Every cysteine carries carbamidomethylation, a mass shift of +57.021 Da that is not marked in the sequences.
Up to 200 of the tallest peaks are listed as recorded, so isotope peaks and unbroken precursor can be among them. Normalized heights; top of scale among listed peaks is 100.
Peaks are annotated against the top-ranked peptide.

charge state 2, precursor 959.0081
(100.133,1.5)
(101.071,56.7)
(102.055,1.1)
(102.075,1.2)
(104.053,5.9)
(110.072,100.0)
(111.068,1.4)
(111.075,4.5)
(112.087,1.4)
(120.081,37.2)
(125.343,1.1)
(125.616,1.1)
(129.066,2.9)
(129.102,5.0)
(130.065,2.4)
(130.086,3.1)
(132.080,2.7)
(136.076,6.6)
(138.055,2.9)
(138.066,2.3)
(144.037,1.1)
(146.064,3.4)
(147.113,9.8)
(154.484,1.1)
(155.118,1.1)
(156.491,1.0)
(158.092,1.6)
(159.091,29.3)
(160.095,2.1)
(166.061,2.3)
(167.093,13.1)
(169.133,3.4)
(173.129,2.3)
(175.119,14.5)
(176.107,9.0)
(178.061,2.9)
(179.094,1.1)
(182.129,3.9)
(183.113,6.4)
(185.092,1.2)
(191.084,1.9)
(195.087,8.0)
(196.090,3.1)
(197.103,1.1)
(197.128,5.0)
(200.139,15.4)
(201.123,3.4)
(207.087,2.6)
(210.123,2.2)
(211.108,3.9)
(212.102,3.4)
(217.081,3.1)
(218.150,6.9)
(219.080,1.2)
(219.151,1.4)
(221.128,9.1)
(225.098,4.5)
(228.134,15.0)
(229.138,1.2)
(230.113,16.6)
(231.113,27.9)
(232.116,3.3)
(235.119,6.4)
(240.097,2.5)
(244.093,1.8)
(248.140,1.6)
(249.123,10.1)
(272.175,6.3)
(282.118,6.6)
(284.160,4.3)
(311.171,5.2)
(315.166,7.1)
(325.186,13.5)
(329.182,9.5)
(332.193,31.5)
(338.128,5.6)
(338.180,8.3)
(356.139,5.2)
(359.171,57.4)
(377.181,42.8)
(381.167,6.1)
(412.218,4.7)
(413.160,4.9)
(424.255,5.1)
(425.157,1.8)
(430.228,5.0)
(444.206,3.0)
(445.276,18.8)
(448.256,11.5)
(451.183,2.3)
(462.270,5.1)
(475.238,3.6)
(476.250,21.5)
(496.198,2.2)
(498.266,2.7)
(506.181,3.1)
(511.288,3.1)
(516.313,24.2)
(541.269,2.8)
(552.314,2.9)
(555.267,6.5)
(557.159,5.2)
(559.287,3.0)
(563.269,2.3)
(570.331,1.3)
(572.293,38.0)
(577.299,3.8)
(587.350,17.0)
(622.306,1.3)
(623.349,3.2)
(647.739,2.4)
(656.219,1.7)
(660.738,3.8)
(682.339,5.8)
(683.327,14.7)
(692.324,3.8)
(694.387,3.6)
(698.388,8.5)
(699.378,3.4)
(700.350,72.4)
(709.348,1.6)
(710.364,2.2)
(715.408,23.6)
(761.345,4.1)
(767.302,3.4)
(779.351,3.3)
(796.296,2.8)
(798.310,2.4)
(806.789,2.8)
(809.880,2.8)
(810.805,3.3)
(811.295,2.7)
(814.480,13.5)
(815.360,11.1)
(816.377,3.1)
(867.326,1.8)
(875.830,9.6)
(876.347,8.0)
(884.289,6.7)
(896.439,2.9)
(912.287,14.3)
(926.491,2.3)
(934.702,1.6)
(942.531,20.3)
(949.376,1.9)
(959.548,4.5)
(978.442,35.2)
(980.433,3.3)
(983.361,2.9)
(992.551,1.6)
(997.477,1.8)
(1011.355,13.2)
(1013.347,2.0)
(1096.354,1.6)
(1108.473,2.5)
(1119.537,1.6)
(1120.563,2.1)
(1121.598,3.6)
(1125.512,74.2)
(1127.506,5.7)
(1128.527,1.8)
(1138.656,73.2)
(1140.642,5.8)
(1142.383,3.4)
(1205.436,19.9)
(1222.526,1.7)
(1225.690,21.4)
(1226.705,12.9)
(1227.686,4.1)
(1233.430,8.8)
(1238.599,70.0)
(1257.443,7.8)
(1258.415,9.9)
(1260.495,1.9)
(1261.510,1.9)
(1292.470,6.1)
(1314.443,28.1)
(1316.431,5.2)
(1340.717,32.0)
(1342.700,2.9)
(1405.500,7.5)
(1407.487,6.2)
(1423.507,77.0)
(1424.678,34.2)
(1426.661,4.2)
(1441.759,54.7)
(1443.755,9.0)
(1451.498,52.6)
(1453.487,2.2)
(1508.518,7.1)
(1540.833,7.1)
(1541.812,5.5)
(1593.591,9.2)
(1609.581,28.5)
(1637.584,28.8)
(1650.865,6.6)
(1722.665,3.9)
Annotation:
ion	m/z
y1	147.113
y2	218.150
y3	332.193
y4	445.276
y5	516.313
y6	587.350
y7	715.408
y8	814.480
y9	942.531
y11	1138.656
y12	1225.690
y13	1340.717
y14	1441.759
y15	1540.833
b2	249.123
b3	377.181
b4	476.250
b5	577.299
b6	692.324
b7	779.351
y1-H2O	129.102
y1-NH3	130.086
y2-H2O	200.139
y2-NH3	201.123
y3-NH3	315.166
y7-NH3	698.388
b2-H2O	231.113
b3-H2O	359.171
b5-H2O	559.287
b7-H2O	761.345
a2	221.128
a4	448.256
internal SPV	284.160
internal TQV-H2O	311.171
internal PVQ	325.186
internal TQV	329.182
internal SPVQ	412.218
internal PVQV	424.255
internal TQVT	430.228
internal QVTD	444.206
internal PVQVQ	552.314
internal PVQVQA	623.349
imm. Q	101.071
imm. F	120.081
imm. Q isotope	102.075
y2 isotope	219.151
b2-H2O isotope	232.116
Peptide candidates: {"FTQVTDSPVQVQAAINAK": 0.99}
Modifications: none
Elemental formula: C84H137N23O28
Calculated monoisotopic mass: 1916.0003 Da
Share of listed intensity explained: 37%
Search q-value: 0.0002
Residues whose order the peaks leave open: F1-T2, P8-V9

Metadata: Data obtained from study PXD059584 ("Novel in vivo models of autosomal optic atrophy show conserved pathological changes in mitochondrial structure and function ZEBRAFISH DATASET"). Source organism: Danio rerio. Sample conditions: material: larval heads. For digestion, trypsin was used. These spectra were measured on Q Exactive. These are deconvoluted peaks, so an ion of higher charge, the precursor included, can appear at its 1+ m/z.